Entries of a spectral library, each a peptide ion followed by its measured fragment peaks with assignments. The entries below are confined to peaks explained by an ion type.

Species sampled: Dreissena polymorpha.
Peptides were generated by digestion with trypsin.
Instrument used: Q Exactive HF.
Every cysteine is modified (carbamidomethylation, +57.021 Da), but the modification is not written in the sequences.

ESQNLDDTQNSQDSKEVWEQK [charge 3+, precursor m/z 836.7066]
189.087 13 a2
198.088 22 internal-SQ-H2O
199.072 54 b2-H2O
200.139 13 internal-NL-CO
216.099 22 internal-SQ
228.134 17 internal-NL
230.115 14 internal-TQ
243.110 23 internal-QN
257.160 28 y2-H2O
258.147 67 y2-NH3
275.172 50 y2
327.131 75 b3-H2O
330.141 18 internal-SQN
386.204 49 y3-H2O
404.214 26 y3
441.175 27 b4-H2O
442.161 19 b4-NH3
554.258 21 b5-H2O
590.298 100 y4
689.364 48 y5
794.867 26 y13-NH3^2
818.397 49 y6
853.905 17 y14^2
968.934 47 y16^2
1033.535 42 y8
1276.612 20 y10
1363.649 21 y11
1477.674 22 y12
Probability: 99%

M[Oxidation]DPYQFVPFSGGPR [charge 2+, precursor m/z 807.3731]
120.081 25 imm(F)
136.076 31 imm(Y)
175.119 24 y1
197.128 4 internal-VP
212.103 5 internal-GGP
263.068 13 b2
272.173 6 y2
389.183 23 internal-PYQ
536.247 7 internal-PYQF
700.342 4 y7-NH3
717.368 100 y7
816.438 28 y8
963.505 40 y9
1074.548 6 y10-NH3
1091.568 27 y10
1254.635 12 y11
1351.678 17 y12
Probability: 99%

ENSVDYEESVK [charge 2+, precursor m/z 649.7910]
102.055 14 a1
129.102 13 y1-H2O
130.086 13 y1-NH3
136.076 15 imm(Y)
147.113 28 y1
159.113 27 internal-SV-CO
187.107 9 internal-SV
216.098 7 a2
226.082 45 b2-H2O
227.065 8 b2-NH3
244.093 20 b2
246.181 10 y2
251.103 9 internal-DY-CO
259.092 9 internal-EE
279.097 10 internal-DY
293.112 9 internal-YE
302.135 9 internal-SVD
313.114 44 b3-H2O
328.114 7 internal-EES-H2O
331.125 8 b3
333.213 30 y3
346.124 4 internal-EES
408.141 11 internal-DYE
412.183 7 b4-H2O
422.154 7 internal-YEE
444.246 10 y4-H2O
462.256 23 y4
509.190 6 internal-YEES
527.211 6 b5-H2O
537.183 8 internal-DYEE
573.286 5 y5-H2O
591.300 23 y5
736.352 4 y6-H2O
754.360 39 y6
851.376 8 y7-H2O
869.389 100 y7
968.455 17 y8
1055.489 25 y9
Probability: 99%

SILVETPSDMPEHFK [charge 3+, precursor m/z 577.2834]
120.081 33 imm(F)
129.102 38 y1-H2O
130.086 13 y1-NH3
147.113 20 y1
157.097 3 internal-PS-CO
167.081 7 internal-PS-H2O
173.128 100 a2
183.113 3 b2-H2O
185.092 9 internal-PS
185.165 33 internal-LV-CO
199.107 6 internal-TP
201.123 41 b2
213.160 18 internal-LV
227.104 3 internal-PE
229.118 14 internal-VE
294.180 8 y2
300.120 9 internal-PSD
314.207 10 b3
342.201 3 internal-LVE
364.161 6 internal-PEH
431.237 8 y3
544.246 16 y9^2
657.328 25 y5
788.377 13 y6
903.401 7 y7
990.438 12 y8
1087.486 26 y9
Probability: 90%

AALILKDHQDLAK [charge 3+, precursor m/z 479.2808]
110.072 20 imm(H)
115.087 35 a2
129.102 100 y1-H2O
130.086 21 y1-NH3
143.081 17 b2
147.113 29 y1
218.150 15 y2
256.166 9 b3
298.211 3 internal-ALI
331.237 7 y3
381.152 4 internal-DHQ
534.299 18 y9^2
590.837 5 y10^2
711.382 12 y6
808.390 13 y7-H2O
826.408 25 y7
954.505 6 y8
1067.577 11 y9
Probability: 99%